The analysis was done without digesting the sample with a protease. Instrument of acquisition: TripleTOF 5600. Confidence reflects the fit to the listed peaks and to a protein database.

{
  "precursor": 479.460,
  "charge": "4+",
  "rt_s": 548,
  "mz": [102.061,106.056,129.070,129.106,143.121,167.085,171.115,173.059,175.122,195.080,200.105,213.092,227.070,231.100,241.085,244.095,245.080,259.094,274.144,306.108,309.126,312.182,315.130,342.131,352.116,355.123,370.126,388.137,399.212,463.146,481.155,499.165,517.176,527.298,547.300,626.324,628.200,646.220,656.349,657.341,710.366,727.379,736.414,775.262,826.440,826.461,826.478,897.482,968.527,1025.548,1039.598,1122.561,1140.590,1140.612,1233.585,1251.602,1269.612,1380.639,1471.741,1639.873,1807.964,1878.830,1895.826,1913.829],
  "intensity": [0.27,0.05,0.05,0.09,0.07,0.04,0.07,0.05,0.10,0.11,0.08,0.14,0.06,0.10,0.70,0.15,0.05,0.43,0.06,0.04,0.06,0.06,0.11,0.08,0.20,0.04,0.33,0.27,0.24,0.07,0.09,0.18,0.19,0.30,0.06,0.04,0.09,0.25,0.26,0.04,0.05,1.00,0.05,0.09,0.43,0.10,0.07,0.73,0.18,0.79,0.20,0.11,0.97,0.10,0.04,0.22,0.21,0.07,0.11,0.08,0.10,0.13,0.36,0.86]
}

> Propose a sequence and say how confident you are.
EEEEEEDGAAVAEKSHR, almost certain

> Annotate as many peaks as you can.
- 175.122: y1
- 312.182: y2
- 399.212: y3
- 200.105: y3(2+)
- 527.298: y4
- 656.349: y5
- 727.379: y6
- 826.461: y7
- 897.482: y8
- 968.527: y9
- 1025.548: y10
- 1140.590: y11
- 1269.612: y12
- 259.094: b2
- 388.137: b3
- 517.176: b4
- 646.220: b5
- 775.262: b6
- 710.366: y6-17
- 1122.561: y11-18
- 1251.602: y12-18
- 626.324: y12-18(2+)
- 1380.639: y13-18
- 241.085: b2-18
- 370.126: b3-18
- 499.165: b4-18
- 628.200: b5-18
- 231.100: a2
- 143.121: int. AV-28
- 171.115: int. AV
- 173.059: int. DG
- 227.070: int. ED-18
- 244.095: int. DGA
- 245.080: int. ED
- 315.130: int. DGAA
- 657.341: y5+i

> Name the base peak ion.
m/z 727.379: y6, the last 6 residues (AEKSHR), charge 1+.

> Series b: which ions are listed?
b2, b3, b4, b5 and b6.

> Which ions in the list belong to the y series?
y1, y2, y3, y4, y5, y6, y7, y8, y9, y10, y11 and y12.